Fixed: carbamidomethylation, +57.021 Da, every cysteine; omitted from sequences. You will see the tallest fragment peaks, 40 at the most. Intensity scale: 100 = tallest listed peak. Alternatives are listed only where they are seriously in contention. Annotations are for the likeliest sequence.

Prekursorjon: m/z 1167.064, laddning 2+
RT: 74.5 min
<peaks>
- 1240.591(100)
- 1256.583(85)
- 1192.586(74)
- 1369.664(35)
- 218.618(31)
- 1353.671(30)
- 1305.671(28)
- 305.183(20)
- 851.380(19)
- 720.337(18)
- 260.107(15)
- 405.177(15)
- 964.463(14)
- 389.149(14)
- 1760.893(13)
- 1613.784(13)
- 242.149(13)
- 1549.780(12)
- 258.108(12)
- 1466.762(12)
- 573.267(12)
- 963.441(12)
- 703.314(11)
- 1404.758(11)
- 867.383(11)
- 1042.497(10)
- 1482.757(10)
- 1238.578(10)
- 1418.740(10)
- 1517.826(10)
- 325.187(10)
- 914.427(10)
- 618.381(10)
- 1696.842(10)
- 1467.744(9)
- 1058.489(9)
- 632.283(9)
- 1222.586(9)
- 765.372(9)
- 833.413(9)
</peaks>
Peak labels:
y10: 1058.489
y12: 1256.583
y13: 1369.664
y14: 1482.757
y15: 1613.784
y16: 1760.893
b5: 573.267
b6: 720.337
b7: 851.380
b8: 964.463
y12-CH4SO: 1192.586
y12-H2O: 1238.578
y13-CH4SO: 1305.671
b6-NH3: 703.314
int. MQE: 389.149
int. QEF: 405.177
Best candidate: LAMQEFMILPTGATSFTEAM(+15.99)K
Estimated probability: 0.85
PTMs: oxidation on M20; Molecular formula: C103H165N23O32S3; Intensity explained: 49%; From protein: Enolase (Eno, P15007); Organism: Drosophila melanogaster

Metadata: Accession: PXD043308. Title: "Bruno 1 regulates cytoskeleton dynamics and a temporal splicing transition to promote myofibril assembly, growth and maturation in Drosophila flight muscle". The specimen is from Drosophila melanogaster. Enzyme: trypsin. The mass spectrometer used was Q Exactive HF, with HCD as the fragmentation method.